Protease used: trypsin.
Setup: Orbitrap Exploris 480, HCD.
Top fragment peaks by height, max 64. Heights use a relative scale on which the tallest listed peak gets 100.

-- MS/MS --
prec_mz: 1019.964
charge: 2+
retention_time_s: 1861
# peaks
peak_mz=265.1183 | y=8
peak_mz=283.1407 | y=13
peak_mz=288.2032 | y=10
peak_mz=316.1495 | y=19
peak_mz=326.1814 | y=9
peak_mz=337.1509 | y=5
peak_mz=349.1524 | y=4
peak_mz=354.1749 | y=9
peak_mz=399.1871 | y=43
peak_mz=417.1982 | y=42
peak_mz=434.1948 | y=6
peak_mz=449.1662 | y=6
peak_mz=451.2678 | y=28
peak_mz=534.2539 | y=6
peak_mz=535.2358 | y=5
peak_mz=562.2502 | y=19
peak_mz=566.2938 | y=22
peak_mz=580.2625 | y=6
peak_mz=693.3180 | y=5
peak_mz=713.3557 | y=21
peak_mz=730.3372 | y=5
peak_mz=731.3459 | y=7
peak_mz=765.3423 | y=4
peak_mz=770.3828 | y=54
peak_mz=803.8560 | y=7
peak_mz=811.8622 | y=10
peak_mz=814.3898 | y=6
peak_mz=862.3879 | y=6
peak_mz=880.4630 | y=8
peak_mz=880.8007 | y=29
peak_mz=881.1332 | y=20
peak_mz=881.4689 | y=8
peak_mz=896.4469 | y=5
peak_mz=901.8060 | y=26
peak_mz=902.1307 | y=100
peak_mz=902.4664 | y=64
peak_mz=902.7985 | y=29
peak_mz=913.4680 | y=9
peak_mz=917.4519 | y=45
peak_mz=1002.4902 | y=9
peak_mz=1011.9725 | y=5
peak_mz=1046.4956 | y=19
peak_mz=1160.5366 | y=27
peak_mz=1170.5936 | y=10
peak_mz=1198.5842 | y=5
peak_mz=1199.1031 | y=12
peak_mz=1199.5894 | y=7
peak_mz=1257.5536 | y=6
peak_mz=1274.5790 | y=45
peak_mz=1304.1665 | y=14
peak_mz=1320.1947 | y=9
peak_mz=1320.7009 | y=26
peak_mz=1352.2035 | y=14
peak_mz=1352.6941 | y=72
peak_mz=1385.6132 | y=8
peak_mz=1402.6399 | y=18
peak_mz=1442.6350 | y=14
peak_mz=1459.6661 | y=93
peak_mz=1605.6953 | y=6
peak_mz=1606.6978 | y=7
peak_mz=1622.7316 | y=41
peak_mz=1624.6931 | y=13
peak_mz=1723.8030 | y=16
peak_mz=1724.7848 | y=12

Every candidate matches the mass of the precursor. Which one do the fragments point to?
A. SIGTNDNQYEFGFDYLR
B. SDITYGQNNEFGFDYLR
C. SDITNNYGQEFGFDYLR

The peptide is SDITYGQNNEFGFDYLR (B). A count of matched b and y ions gives 7 for A, 19 for B and 13 for C.

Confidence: 99%
Assigned peaks: 265.1183 is int(TY); 288.2032 is y(2); 316.1495 is b(3); 349.1524 is int(YGQ); 399.1871 is b(4)-H2O; 417.1982 is b(4); 451.2678 is y(3); 562.2502 is b(5)-H2O; 566.2938 is y(4); 580.2625 is b(5); 713.3557 is y(5); 730.3372 is y(12)^2; 765.3423 is b(7); 770.3828 is y(6); 811.8622 is y(13)^2; 862.3879 is y(14)^2; 917.4519 is y(7); 1046.4956 is y(8); 1160.5366 is y(9); 1257.5536 is y(10)-NH3; 1274.5790 is y(10); 1385.6132 is y(11)-NH3; 1402.6399 is y(11); 1442.6350 is y(12)-NH3; 1459.6661 is y(12); 1605.6953 is y(13)-NH3; 1606.6978 is y(13)-NH3 isotope; 1622.7316 is y(13)